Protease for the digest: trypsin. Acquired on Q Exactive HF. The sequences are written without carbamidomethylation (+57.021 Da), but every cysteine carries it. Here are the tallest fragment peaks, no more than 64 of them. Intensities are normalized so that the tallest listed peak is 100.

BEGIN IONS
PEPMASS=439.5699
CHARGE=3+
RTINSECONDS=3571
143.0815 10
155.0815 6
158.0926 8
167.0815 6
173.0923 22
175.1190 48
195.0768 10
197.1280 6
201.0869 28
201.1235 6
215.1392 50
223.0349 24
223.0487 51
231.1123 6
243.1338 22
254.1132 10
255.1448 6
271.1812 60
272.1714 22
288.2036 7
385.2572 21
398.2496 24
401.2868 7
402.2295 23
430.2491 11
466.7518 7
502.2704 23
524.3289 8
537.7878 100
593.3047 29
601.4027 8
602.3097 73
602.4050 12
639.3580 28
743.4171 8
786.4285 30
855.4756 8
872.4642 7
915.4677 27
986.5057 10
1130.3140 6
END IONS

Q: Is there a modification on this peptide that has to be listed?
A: Negative.

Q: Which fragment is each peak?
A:
| m/z | ion |
|---|---|
| 143.0815 | internal-AA |
| 158.0926 | y1-NH3+ |
| 173.0923 | internal-EA-CO |
| 175.1190 | y1+ |
| 201.0869 | internal-EA |
| 215.1392 | a2+ |
| 243.1338 | b2+ |
| 255.1448 | y2-NH3+ |
| 271.1812 | y4++ |
| 272.1714 | y2+ |
| 385.2572 | y3+ |
| 402.2295 | y6++ |
| 466.7518 | y7++ |
| 502.2704 | y8++ |
| 524.3289 | y4-NH3+ |
| 537.7878 | y9++ |
| 593.3047 | y10-H2O++ |
| 602.3097 | y10++ |
| 639.3580 | y5-NH3+ |
| 786.4285 | y6-NH3+ |
| 915.4677 | y7-NH3+ |
| 986.5057 | y8-NH3+ |

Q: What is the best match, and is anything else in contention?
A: IEAAEFDRLPR
Conf.: 0.99

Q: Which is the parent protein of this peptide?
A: Actin patches distal protein 1 (KK1_006109, A0A151U2G5), residues 100 to 110 (shared; other genes: 1).